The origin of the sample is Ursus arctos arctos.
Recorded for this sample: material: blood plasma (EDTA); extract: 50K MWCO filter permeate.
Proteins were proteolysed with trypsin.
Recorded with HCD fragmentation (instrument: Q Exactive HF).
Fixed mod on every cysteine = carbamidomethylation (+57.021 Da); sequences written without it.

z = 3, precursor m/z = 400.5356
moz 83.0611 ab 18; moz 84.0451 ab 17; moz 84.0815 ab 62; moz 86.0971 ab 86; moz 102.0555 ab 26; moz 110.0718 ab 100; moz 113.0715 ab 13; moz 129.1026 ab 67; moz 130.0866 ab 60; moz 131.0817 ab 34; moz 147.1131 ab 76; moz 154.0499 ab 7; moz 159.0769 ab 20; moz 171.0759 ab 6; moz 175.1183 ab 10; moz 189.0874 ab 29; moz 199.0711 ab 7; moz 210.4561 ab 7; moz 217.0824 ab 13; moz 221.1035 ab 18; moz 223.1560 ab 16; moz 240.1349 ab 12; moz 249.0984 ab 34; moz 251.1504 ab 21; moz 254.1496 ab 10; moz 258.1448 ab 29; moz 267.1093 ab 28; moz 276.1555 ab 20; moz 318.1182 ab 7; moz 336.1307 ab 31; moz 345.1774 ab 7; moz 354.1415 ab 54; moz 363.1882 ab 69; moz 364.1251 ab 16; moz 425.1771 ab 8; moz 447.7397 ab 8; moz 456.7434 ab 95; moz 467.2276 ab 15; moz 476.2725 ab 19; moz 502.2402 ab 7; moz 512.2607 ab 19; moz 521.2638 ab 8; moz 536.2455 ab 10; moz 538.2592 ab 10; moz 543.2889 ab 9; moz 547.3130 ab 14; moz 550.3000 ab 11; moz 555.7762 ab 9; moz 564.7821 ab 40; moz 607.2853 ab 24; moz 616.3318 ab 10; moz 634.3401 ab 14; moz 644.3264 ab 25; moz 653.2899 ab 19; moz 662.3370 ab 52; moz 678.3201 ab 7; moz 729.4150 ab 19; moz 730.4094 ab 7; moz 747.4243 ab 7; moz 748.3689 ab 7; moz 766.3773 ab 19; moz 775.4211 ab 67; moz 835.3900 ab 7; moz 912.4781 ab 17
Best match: ASEHLS[Formyl]ALSEK
Assignment confidence: good
Mods: formylation on S6
Chemical formula: C50H82N14O20
Calculated monoisotopic mass: 1198.5830 Da
Precursor mass error: +1.7 ppm
Bonds covered: 10 of 10
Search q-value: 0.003
Source protein: Apolipoprotein A-I (APOA1, A0A452S0P0)
Residues: 219-229
Measured neutral mass: 1198.585 Da
Residues whose order the peaks leave open: none
Assignments:
  84.0451 imm E-H2O
  84.0815 imm K-NH3
  86.0971 imm L/I
  102.0555 imm E
  110.0718 imm H
  129.1026 y1-H2O
  130.0866 y1-NH3
  131.0817 a2
  147.1131 y1
  159.0769 b2
  189.0874 internal-SE-CO
  199.0711 internal-SE-H2O
  217.0824 internal-SE
  223.1560 internal-HL-CO
  249.0984 internal-EH-H2O
  251.1504 internal-HL
  258.1448 y2-H2O
  267.1093 internal-EH
  276.1555 y2
  336.1307 internal-SEH-H2O
  345.1774 y3-H2O
  354.1415 internal-SEH
  363.1882 y3
  425.1771 b4
  447.7397 y8-H2O++
  456.7434 y8++
  467.2276 internal-SEHL
  476.2725 y4
  512.2607 y9-H2O++
  521.2638 y9++
  538.2592 b5
  547.3130 y5
  555.7762 y10-H2O++
  564.7821 y10++
  644.3264 y6-H2O
  653.2899 b6
  662.3370 y6
  775.4211 y7
  912.4781 y8